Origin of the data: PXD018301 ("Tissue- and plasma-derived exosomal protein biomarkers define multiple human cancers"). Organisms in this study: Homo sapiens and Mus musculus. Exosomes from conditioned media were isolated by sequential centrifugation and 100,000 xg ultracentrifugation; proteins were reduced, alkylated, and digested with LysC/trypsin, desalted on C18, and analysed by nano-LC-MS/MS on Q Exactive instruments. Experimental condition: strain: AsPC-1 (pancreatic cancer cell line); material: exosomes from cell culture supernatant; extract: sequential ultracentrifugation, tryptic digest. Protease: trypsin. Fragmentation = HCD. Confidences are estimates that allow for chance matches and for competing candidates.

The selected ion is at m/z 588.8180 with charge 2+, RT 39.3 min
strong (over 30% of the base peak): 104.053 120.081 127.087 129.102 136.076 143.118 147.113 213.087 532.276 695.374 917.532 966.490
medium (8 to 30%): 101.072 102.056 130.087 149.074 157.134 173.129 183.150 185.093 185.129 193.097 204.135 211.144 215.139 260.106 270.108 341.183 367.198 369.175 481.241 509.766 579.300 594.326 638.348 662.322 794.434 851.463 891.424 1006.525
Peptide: no confident match